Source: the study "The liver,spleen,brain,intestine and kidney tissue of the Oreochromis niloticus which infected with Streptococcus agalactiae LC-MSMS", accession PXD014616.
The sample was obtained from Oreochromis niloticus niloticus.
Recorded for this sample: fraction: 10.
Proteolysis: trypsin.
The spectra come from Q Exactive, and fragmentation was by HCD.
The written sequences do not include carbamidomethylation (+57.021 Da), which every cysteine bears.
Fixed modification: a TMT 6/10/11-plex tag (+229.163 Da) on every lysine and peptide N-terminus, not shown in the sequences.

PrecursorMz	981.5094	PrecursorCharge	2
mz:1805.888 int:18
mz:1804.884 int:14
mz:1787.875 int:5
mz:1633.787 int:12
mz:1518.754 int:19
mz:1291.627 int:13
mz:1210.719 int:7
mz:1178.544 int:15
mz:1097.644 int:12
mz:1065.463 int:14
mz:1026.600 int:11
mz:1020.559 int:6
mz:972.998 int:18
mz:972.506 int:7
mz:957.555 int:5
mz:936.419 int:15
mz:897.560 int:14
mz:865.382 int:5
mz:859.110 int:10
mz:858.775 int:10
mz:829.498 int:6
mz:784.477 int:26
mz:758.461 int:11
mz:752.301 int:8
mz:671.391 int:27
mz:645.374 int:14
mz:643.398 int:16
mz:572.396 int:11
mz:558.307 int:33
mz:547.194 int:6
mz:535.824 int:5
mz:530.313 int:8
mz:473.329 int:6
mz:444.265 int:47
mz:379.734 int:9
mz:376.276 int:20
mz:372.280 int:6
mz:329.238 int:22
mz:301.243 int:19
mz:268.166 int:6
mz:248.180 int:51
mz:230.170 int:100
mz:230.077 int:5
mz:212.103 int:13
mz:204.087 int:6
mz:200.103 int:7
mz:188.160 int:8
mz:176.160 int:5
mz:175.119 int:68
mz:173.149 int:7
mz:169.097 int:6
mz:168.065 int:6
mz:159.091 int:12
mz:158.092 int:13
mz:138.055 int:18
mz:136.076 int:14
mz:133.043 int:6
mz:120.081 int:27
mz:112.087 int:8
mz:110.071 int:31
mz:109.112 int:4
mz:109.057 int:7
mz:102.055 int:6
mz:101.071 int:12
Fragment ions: 175.119: y1 +R, 752.301: y6, 865.382: y7 +I, 936.419: y8 +A, 1065.463: y9 +E, 1178.544: y10 +I, 1291.627: y11 +L, 1518.754: y13 +NI, 1633.787: y14 +D, 329.238: b1 +V, 444.265: b2 +D, 558.307: b3 +N, 671.391: b4 +I, 784.477: b5 +L, 897.560: b6 +I, 1026.600: b7 +E, 1097.644: b8 +A, 1210.719: b9 +I, 158.092: y1-17, 547.194: y4-17, 301.243: a1, 530.313: a3, 643.398: a4, 972.506: p-18^2, 972.998: p-17^2, 230.077: DN internal, 102.055: immonium E, 112.087: immonium R-17, 133.043: immonium C(cam), 230.170: whole tag
Ranking: {"VDNILIEAITSCNDR": "firm, 99%"}
Molecular formula: C79[13C]4H141N22[15N]O29S | Calculated monoisotopic mass: 1961.0091 Da | Precursor error: -2.5 ppm | Bonds covered: 10 of 14 | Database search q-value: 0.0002